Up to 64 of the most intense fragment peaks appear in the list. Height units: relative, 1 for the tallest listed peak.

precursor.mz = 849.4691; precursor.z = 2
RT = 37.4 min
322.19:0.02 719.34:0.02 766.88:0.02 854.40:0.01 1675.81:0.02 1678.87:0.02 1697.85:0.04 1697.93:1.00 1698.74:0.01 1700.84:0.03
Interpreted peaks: 322.19: y2, 719.34: y6, 1697.93: parent
Rank 1: RLPVIAISEPNADFR
How sure: tentative, 60%
Precursor neutral mass: 1696.924 Da

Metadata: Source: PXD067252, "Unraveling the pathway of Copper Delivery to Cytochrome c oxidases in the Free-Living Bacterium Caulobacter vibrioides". Species sampled: Caulobacter vibrioides NA1000. The sample: strain: NA1000; material: whole cells. Digestion was done with trypsin. The instrument used was timsTOF Pro.